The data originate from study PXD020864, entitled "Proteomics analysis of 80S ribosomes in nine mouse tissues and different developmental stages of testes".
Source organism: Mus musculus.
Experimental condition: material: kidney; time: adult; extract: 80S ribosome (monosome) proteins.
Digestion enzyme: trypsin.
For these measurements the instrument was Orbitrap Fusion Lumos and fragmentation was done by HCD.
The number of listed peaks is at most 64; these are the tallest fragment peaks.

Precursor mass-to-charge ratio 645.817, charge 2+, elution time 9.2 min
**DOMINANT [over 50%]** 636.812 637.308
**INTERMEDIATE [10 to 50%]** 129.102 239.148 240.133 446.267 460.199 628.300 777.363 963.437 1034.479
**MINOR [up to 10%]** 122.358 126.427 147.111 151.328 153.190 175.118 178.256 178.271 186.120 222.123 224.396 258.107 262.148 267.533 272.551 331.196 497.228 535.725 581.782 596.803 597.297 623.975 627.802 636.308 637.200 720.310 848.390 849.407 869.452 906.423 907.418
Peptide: QKAGESEDLASR
Confidence in the match: 99%
Modified residues: none; Formula: C51H87N17O22; Calculated monoisotopic mass: 1289.6212 Da; Cleavages seen: 8 of 11; Source protein: Golgin subfamily A member 2 (Golga2, Q921M4); Residues: 246-257; Order not shown by the fragments: S6-D8, L9-A10
Explained peaks: 175.12 y1 +R | 262.15 y2 +S | 446.27 y4 +LA | 777.36 y7 +SED | 906.42 y8 +E | 963.44 y9 +G | 1034.48 y10 +A | 581.78 y11^2 +K | 239.15 b2-H2O | 240.13 b2-NH3 | 497.23 b5-NH3 | 636.81 precursor-H2O^2 | 637.31 precursor-NH3^2 | 258.11 internal AGE